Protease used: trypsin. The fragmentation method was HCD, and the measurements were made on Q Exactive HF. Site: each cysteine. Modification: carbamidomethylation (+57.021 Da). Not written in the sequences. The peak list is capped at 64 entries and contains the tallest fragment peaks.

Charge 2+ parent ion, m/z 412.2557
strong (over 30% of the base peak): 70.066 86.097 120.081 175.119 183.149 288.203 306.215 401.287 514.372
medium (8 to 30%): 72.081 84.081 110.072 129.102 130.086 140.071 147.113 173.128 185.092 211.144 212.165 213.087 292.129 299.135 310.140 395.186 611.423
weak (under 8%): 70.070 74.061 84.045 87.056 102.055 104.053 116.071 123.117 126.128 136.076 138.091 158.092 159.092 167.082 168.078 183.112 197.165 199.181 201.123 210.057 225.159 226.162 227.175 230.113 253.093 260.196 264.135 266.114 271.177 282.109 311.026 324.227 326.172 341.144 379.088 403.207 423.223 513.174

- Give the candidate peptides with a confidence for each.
  1) [Gln->pyro-Glu]-QTPLLIR: 0.99

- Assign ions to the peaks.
  Imm-P (70.066), Imm-T (74.061), a1 (84.045), Imm-L/I (86.097), y1-NH3 (158.092), y1 (175.119), PL-CO internal (183.149), a2 (185.092), LL-CO internal (199.181), PL internal (211.144), b2 (213.087), LL internal (227.175), y2-NH3 (271.177), y2 (288.203), b3-H2O (292.129), y5++ (306.215), b3 (310.140), PLL internal (324.227), y3 (401.287), b4 (423.223), y4 (514.372), y5 (611.423)